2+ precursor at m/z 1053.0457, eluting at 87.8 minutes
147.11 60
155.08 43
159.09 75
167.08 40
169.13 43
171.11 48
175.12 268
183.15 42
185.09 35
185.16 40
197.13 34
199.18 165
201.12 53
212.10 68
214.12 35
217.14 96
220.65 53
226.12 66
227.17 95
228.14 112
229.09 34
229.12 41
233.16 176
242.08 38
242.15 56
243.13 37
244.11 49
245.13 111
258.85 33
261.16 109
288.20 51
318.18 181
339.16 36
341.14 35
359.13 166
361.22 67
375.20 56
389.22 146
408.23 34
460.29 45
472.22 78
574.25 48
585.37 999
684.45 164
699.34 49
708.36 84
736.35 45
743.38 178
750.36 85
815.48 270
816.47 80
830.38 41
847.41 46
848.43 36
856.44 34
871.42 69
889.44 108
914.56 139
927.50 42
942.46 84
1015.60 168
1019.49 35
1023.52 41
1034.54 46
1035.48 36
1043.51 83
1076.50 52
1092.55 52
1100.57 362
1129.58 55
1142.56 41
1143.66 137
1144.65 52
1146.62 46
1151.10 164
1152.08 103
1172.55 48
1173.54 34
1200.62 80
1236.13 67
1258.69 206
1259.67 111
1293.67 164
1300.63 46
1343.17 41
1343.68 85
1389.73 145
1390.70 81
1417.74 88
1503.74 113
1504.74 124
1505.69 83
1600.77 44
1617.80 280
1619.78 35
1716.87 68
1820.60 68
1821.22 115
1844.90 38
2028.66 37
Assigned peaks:
ion	m/z
internal PS-H2O	167.08
internal VP-CO	169.13
internal IG	171.11
y1	175.12
internal PS	185.09
internal VP	197.13
internal LL-CO	199.18
internal TV	201.12
internal VN	214.12
internal LL	227.17
internal GAV	228.14
internal NN	229.09
a2	233.16
internal IGA	242.15
b2	261.16
y2	288.20
b3	318.18
a4	361.22
b4	389.22
y5	585.37
y6	684.45
b7-NH3	699.34
y13-H2O²⁺	743.38
y7	815.48
b8-NH3	830.38
b8	847.41
y8	914.56
y9	1015.60
y10	1143.66
b11-H2O	1173.54
y11	1258.69
y12	1389.73
y13	1503.74
y13 iso1	1504.74
b15-NH3	1600.77
b15	1617.80
y15	1716.87
y17	1844.90
Top hit: FIGAVNNMDQTVMVPSLLR (prob. 99%)
Error: -1.9 ppm | Matched intensity: 54% | Cleavages seen: 15 of 18 | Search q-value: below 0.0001 | From protein: Mid1-interacting protein 1 (MID1IP1, Q9NPA3) | Taxon: Homo sapiens

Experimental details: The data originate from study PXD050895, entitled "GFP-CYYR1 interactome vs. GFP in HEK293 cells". The sample was obtained from Homo sapiens. Experimental condition: strain: HEK293; material: cell lysate; extract: GFP-Trap affinity pull-down. Proteolysis: trypsin. The instrument in this experiment was Q Exactive HF-X; ions were fragmented by HCD.